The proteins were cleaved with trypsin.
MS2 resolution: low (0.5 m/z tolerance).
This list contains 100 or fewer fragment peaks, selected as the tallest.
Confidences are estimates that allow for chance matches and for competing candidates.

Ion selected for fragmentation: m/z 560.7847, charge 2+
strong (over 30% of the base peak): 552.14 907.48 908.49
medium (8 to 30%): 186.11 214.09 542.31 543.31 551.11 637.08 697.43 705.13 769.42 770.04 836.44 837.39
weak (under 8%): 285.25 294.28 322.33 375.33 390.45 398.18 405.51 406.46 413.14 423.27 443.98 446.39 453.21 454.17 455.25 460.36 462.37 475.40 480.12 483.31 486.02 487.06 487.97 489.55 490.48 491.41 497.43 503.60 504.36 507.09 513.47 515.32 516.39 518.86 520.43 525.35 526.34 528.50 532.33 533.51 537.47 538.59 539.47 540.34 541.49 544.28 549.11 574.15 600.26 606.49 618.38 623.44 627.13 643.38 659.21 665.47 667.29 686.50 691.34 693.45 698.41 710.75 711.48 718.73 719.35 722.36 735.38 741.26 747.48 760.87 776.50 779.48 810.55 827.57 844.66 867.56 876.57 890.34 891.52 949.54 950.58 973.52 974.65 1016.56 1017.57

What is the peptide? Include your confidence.
NVAGNLEEFK
Confidence: near certain, 99%

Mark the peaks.
a2	186.11
b2	214.09
b3	285.25
y2	294.28
y3	423.27
b7	698.41
y6	779.48
y7	836.44
y7 iso1	837.39
y8	907.48
y8 iso1	908.49

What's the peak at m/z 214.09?
That peak, m/z 214.09, is b2: the first 2 residues (NV), charge 1+.

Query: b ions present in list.
b2, b3 and b7.